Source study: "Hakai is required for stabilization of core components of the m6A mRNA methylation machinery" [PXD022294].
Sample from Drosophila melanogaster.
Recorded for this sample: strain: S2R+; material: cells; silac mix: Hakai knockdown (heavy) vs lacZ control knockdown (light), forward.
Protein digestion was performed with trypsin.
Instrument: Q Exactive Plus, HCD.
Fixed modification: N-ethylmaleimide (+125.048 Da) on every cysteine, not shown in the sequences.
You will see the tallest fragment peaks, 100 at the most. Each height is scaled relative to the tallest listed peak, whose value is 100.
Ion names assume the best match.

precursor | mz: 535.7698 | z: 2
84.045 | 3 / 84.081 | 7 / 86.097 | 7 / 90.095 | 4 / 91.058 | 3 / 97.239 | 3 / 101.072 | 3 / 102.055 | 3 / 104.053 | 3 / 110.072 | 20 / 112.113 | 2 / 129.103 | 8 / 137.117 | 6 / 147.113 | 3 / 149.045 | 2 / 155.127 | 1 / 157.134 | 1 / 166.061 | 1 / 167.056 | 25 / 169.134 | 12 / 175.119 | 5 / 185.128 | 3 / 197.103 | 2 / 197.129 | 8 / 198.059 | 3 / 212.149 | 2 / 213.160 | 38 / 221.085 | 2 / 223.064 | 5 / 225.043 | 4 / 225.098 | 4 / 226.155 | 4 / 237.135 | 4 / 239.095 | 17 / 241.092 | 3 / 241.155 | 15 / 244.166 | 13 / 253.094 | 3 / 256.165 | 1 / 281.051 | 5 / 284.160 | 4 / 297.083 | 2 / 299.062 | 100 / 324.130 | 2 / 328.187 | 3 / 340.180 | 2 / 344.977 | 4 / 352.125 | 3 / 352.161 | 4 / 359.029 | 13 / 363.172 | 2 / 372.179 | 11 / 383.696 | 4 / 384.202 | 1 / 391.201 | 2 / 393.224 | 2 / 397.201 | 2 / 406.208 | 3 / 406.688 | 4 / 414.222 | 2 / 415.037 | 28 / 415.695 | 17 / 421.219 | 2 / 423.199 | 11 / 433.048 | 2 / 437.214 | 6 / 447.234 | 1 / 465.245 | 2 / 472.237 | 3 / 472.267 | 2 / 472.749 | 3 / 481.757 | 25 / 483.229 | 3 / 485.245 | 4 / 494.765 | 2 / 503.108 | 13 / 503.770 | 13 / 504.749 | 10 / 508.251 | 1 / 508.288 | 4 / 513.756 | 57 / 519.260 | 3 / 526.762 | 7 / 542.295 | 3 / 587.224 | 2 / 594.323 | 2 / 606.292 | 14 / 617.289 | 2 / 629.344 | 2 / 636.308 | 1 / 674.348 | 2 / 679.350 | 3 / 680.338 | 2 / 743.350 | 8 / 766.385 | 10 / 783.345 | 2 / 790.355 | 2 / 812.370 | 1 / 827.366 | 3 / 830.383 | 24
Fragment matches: 147.11 (y1+ +K), 244.17 (y2+ +P), 391.20 (y3+ +M(ox)), 519.26 (y4+ +Q), 606.29 (y5+ +S), 743.35 (y6+ +H), 372.18 (y6++), 830.38 (y7+ +S), 415.70 (y7++), 472.24 (y8++ +L), 241.16 (b2+ +(+26)-TL), 328.19 (b3+ +S), 465.25 (b4+ +H), 680.34 (b6+ +SQ), 827.37 (b7+ +M(ox)), 129.10 (y1-H2O+), 226.16 (y2-H2O+), 542.30 (y5-CH4SO+), 679.35 (y6-CH4SO+), 340.18 (y6-CH4SO++), 363.17 (y6-H2O++), 766.39 (y7-CH4SO+), 812.37 (y7-H2O+), 383.70 (y7-CH4SO++), 406.69 (y7-H2O++), 447.23 (b4-H2O+), 213.16 (a2+), 503.77 (precursor-CH4SO++), 526.76 (precursor-H2O++), 84.05 (immonium Q-NH3), 84.08 (immonium K-NH3), 86.10 (immonium L/I), 101.07 (immonium Q), 104.05 (immonium M), 110.07 (immonium H)
Leading candidate: (+26)-TLSHSQM(ox)PK
Certainty: 0.65
Also possible: none
Measured neutral mass: 1069.525 Da